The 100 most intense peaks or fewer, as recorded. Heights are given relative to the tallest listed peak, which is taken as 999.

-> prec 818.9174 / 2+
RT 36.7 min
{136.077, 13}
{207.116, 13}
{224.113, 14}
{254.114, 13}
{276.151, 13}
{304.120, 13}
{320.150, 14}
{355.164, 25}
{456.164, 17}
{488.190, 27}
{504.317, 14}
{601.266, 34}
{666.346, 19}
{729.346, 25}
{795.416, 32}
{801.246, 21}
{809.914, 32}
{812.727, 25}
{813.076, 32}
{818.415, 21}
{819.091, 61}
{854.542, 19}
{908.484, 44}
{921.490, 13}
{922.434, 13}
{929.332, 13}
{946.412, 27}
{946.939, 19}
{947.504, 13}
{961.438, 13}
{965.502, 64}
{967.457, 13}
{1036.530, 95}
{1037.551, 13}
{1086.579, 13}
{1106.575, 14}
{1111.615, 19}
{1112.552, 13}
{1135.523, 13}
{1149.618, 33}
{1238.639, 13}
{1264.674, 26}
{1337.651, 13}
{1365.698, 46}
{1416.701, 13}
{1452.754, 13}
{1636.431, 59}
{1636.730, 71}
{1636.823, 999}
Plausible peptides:
1) (ac)-AASTDIAGLEESFRK - very strong
Theoretical neutral mass: 1635.8104 Da; Mass error: +6.0 ppm; Bond coverage: 8 of 14; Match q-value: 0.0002; Taxon: Mus musculus; Observed mass: 1635.820 Da
Fragment assignments: 666.346 is y5 | 908.484 is y7 | 965.502 is y8 | 1036.530 is y9 | 1149.618 is y10 | 1264.674 is y11 | 1365.698 is y12 | 1452.754 is y13 | 488.190 is b5 | 729.346 is b8 | 947.504 is y8-H2O | 254.114 is b3-H2O | 355.164 is b4-H2O | 809.914 is p-H2O++ | 1636.823 is p

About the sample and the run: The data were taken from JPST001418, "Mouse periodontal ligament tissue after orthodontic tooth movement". The sample was prepared from Mus musculus. Sample conditions: strain: C57BL/6J; material: periodontal ligament, mesial side (compression); treatment: orthodontic tooth movement (Ni-Ti coil spring, 25 gf); time: 14 days. The peptides result from digestion with trypsin. The mass spectrometer used for acquisition was TripleTOF 5600.